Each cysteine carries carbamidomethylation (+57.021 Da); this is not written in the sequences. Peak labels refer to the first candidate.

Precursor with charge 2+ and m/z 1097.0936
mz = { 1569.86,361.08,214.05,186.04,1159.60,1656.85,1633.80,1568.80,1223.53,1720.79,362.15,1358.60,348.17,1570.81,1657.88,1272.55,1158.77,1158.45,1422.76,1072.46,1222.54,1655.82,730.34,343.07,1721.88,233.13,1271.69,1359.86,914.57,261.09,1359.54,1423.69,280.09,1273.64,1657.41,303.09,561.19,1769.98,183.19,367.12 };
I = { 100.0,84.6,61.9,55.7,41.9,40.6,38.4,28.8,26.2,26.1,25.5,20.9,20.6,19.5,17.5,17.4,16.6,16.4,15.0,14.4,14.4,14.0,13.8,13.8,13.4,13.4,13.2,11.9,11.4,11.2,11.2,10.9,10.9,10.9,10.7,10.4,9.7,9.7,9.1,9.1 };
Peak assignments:
186.04 a2
214.05 b2
303.09 y3
343.07 b3-H2O
361.08 b3
362.15 b3 iso1
561.19 b5
1222.54 y12
1422.76 y14
1423.69 y14 iso1
Best candidate: NVFISPLSISSALAM(ox)VLMGAR
ID confidence: 0.45
Other contenders: NVFISPLSISSALAMVLM(ox)GAR - 0.20; NVFISPLSLSSALAMVLM(ox)GAR - 0.20
Precursor neutral mass: 2192.173 Da

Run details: Protein digestion was performed with trypsin. Fragmentation was carried out by HCD. Fragments were measured at unit resolution, so match them within 0.5 m/z.